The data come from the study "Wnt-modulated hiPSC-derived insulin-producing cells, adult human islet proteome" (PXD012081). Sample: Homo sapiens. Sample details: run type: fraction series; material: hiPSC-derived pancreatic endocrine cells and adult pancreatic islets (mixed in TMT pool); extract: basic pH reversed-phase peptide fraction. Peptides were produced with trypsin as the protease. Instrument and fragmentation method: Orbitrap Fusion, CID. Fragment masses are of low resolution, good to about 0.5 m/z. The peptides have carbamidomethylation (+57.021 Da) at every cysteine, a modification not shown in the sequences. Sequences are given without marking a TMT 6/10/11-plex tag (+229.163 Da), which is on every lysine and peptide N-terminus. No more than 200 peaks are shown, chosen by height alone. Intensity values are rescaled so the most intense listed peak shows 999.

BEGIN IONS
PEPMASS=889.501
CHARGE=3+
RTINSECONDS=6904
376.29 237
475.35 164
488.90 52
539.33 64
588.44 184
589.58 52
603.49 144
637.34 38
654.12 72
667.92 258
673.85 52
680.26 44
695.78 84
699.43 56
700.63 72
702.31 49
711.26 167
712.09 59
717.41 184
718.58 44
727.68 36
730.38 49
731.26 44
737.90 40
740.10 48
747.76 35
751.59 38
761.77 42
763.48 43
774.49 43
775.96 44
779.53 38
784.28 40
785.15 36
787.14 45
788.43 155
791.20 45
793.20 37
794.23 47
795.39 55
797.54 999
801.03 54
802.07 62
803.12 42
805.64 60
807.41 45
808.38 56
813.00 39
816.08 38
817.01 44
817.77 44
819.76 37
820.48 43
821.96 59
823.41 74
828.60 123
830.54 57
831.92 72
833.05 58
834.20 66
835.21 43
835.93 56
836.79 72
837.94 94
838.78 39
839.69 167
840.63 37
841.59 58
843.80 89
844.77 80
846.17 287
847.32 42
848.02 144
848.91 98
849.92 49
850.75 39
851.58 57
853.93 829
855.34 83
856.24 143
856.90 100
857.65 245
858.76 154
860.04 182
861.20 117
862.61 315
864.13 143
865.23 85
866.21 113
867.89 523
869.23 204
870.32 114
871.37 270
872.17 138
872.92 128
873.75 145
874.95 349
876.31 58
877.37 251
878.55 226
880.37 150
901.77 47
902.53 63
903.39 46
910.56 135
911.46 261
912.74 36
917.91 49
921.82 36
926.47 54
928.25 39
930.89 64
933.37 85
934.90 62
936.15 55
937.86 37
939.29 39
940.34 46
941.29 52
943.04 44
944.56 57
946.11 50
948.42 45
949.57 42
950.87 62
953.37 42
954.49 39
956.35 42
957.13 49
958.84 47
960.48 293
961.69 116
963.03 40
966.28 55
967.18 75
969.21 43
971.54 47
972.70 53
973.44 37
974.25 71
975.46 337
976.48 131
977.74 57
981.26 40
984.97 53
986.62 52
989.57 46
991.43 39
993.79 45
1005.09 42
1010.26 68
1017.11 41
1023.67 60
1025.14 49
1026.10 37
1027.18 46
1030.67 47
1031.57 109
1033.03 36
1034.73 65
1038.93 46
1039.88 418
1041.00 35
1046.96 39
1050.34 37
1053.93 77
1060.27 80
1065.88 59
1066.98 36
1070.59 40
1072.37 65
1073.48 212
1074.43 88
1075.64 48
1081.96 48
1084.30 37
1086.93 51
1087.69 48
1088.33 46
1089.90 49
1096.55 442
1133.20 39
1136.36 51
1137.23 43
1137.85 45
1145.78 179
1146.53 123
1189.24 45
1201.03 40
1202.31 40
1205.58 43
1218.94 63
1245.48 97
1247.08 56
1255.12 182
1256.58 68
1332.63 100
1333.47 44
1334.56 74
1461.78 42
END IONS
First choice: KLFETQESGDLNEELVK (99%)
PTMs: only the fixed ones; Explained intensity: 33%
Fragment annotation:
376.29 y1
475.35 y2
588.44 y3
589.58 y3 isotope
603.49 b6^2
667.92 b7^2
711.26 b8^2
717.41 y4
718.58 y4 isotope
788.43 b10-H2O^2
797.54 b10^2
846.17 y13^2
853.93 b11^2
910.56 y14^2
911.46 b12^2
960.48 y6
975.46 b13^2
1039.88 b14^2
1073.48 y7
1074.43 y7 isotope
1096.55 b15^2
1205.58 b6
1245.48 y9
1332.63 y10
1333.47 y10 isotope